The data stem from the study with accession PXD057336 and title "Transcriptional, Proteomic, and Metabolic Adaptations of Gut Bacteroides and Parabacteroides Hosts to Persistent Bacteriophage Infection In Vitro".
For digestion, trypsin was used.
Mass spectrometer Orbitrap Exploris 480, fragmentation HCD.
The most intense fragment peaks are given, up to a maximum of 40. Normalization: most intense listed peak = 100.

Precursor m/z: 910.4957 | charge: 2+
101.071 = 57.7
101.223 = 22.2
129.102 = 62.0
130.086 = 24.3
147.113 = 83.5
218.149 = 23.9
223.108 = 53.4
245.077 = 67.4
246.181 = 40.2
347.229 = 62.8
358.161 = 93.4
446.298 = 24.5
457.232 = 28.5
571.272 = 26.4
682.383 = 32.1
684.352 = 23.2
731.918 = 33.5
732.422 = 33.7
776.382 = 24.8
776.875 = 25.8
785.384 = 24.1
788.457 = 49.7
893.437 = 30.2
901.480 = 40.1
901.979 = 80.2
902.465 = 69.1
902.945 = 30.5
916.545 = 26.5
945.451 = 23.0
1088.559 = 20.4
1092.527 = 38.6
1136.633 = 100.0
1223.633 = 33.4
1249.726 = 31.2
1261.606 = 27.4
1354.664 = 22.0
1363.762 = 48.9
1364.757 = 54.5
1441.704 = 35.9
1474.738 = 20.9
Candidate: EDIVNLGYKNDIVTVK (near certain)
Modified residues: none
Chemical formula: C81H134N20O27
Mass error: +2.3 ppm
Intensity explained: 64%
Backbone bonds with an ion: 12 of 15
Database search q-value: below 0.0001
Protein match: Large ribosomal subunit protein bL9 (rplI, A0A139KNQ1)
Position in protein: 7-22
Taxon: Bacteroides intestinalis
Order not shown by the fragments: E1-D2, G7-Y8, N10-D11
Matched peaks:
147.11 y1
246.18 y2
347.23 y3
446.30 y4
788.46 y7
916.55 y8
1136.63 y10
1249.73 y11
1363.76 y12
682.38 y12++
731.92 y13++
245.08 b2
358.16 b3
457.23 b4
571.27 b5
684.35 b6
1261.61 b11
129.10 y1-H2O
130.09 y1-NH3
901.98 parent-NH3++
732.42 y13++ 13C
1364.76 y12 13C